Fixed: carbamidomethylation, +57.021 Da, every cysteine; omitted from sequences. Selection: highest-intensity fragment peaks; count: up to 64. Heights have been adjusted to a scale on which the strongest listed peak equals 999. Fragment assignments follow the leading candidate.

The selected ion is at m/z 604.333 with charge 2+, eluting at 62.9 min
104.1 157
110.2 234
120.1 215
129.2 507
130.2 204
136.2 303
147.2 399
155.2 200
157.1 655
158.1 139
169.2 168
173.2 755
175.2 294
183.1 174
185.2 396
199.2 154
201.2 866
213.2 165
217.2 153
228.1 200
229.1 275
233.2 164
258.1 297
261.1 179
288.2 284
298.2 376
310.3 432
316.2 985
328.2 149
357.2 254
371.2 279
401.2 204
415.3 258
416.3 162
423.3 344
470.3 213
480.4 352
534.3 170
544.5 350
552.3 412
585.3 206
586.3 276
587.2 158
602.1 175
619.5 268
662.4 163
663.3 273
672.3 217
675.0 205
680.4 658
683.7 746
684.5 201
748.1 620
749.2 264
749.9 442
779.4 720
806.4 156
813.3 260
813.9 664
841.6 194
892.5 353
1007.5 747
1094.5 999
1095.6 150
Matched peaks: 147.2 (y_1 +K); 310.3 (y_2 +Y); 423.3 (y_3 +L); 552.3 (y_4 +E); 680.4 (y_5 +Q); 779.4 (y_6 +V); 892.5 (y_7 +L); 1007.5 (y_8 +D); 1094.5 (y_9 +S); 201.2 (b_2 +IS); 316.2 (b_3 +D); 129.2 (y_1-H2O); 534.3 (y_4-H2O); 662.4 (y_5-H2O); 663.3 (y_5-NH3); 183.1 (b_2-H2O); 298.2 (b_3-H2O); 173.2 (a_2); 288.2 (a_3); 401.2 (a_4); 136.2 (imm Y); 1095.6 (y_9 isotope)
Proposed peptide: ISDLVQELYK
Posterior probability: 0.99
Modifications: none
Molecular formula: C55H90N12O18
Calculated monoisotopic mass: 1206.6496 Da
Backbone bonds with an ion: 9 of 9
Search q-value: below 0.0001
Order not shown by the fragments: none

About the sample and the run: Sample species: Salmonella phage SPN3US. The protein sample was treated with trypsin for digestion. Instrument for these spectra: Orbitrap Fusion Lumos. The fragment scans are low resolution (about ±0.5 m/z).